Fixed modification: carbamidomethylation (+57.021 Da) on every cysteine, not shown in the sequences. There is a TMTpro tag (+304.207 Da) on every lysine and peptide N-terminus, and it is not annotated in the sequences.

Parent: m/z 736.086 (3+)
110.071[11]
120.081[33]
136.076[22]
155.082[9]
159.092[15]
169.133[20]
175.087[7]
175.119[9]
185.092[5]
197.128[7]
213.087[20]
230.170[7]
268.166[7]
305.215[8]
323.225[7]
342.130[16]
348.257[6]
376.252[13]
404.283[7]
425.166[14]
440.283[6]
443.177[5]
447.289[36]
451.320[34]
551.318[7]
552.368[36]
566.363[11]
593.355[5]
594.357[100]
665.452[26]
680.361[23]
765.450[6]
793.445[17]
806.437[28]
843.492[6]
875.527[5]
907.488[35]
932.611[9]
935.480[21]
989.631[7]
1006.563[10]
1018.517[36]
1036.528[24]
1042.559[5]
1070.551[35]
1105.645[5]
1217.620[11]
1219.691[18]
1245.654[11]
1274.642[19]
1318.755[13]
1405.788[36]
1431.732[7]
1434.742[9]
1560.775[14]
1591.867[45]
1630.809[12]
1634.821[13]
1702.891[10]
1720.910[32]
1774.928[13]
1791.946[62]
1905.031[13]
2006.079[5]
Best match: VM[+15.9949]EINYFGPVALTK
Confidence: secure
Mods: oxidation on M2; Molecular formula: C90[13C]14H166N18[15N]4O27S; Monoisotopic mass: 2205.2365 Da; Bonds covered: 11 of 13; Organism: Rattus norvegicus; Residues whose order the peaks leave open: P9-A11
Identified fragments:
- 120.081: F immonium
- 136.076: Y immonium
- 268.166: internal PVA
- 305.215: tag ion
- 404.283: b1
- 451.320: y1
- 551.318: b2
- 552.368: y2
- 665.452: y3
- 680.361: b3
- 765.450: a4
- 793.445: b4
- 843.492: b5-CH4SO
- 907.488: b5
- 932.611: y6
- 989.631: y7
- 1042.559: a6
- 1070.551: b6
- 1217.620: b7
- 1274.642: b8

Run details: Taxonomy: Rattus norvegicus. The sample: material: hippocampus; time: aged (70 weeks old at start); tmt mix: ethanol gavage and water gavage rats; fraction: 12. Proteins were cut into peptides with trypsin. Tandem mass spectra were obtained on Q Exactive HF.